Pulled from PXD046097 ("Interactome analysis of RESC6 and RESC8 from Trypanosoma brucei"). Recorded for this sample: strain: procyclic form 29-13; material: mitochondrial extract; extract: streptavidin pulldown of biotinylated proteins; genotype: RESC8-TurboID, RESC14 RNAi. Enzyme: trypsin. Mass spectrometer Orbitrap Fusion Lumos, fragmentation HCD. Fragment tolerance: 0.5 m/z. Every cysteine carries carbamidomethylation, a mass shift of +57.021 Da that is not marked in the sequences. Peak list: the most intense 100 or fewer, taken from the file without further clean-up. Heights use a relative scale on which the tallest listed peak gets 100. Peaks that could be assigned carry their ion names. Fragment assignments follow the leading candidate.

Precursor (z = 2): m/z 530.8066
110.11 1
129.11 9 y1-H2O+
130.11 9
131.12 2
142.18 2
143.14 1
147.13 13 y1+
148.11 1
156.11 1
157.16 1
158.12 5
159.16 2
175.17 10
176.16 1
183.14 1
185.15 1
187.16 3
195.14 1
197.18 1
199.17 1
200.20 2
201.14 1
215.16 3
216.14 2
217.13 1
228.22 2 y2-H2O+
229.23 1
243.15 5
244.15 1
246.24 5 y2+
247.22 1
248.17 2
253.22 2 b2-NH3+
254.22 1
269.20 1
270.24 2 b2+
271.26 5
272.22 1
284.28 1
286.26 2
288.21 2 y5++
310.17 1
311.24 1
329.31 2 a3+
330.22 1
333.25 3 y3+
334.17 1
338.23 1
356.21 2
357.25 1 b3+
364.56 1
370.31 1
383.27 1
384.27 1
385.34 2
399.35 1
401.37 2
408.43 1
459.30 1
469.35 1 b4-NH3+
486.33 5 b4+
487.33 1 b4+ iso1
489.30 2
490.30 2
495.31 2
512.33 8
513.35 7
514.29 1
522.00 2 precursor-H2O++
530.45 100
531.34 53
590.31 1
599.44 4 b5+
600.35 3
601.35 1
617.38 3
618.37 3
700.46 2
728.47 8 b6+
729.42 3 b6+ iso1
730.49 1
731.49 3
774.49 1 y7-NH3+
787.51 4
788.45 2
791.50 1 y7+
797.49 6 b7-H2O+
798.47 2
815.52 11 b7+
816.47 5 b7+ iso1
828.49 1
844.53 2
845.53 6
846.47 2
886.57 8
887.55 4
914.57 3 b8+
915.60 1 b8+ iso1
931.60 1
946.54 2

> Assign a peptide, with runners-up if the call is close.
LRSEIESVK
Confidence: high, 99%
Next best: nothing close